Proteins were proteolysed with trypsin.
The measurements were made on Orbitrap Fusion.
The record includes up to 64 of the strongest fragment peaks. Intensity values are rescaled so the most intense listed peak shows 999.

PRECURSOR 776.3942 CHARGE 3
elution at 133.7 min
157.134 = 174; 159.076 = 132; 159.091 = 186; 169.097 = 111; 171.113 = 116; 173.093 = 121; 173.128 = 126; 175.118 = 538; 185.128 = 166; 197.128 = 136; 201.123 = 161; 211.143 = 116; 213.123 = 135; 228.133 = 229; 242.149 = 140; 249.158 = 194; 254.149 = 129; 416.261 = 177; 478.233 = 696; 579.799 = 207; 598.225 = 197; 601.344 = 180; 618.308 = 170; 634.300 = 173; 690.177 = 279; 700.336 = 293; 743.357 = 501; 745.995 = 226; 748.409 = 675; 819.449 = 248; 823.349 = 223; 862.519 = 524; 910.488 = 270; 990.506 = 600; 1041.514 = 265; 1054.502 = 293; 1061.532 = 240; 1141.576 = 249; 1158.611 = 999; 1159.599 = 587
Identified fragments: 169.097 -> b2-H2O+, 175.118 -> y1+, 211.143 -> internal PL, 242.149 -> internal QL, 416.261 -> y3+, 579.799 -> y11++, 601.344 -> y5+, 700.336 -> b7+, 748.409 -> y6+, 819.449 -> y7+, 910.488 -> b9+, 990.506 -> y9+, 1041.514 -> b10+, 1061.532 -> y10+, 1141.576 -> y11-NH3+, 1158.611 -> y11+
Shortlist: {"VSGAFHTPLMQPAGNAFNAQLR": "99%"}
Matched intensity: 47%; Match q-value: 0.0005; Measured neutral mass: 2326.161 Da